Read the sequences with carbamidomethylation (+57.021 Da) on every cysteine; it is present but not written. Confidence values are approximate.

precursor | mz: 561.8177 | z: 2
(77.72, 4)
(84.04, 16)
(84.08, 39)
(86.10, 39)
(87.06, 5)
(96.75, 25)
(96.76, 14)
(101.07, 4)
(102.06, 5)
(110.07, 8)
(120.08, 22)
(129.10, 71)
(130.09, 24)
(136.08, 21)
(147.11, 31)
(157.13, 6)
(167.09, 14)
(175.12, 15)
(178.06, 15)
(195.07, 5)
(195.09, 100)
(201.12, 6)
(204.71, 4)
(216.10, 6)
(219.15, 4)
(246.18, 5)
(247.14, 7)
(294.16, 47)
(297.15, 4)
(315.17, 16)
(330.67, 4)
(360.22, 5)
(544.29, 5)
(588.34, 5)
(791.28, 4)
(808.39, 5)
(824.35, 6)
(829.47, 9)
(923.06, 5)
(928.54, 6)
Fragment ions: 195.09 b2, 129.10 y1-H2O, 294.16 b3, 84.08 Imm-K-NH3, 86.10 Imm-L/I, 147.11 y1, 130.09 y1-NH3, 84.04 Imm-Q-NH3, 167.09 a2, 829.47 y7, 110.07 Imm-H, 928.54 y8, 87.06 Imm-N, 588.34 y5, 360.22 y3, 246.18 y2, 101.07 Imm-Q
Proposed peptides: {"GHVIQIDNVK": 0.99}
Formula: C49H83N15O15
Mass error: +1.4 ppm
Explained intensity: 67%
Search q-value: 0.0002
Precursor neutral mass: 1121.621 Da

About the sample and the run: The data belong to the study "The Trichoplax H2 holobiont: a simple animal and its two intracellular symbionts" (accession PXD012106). The biological material was derived from Trichoplax sp. H2. Recorded for this sample: material: whole animals. Digestion protease: trypsin. Fragmentation by HCD; spectra measured on Q Exactive.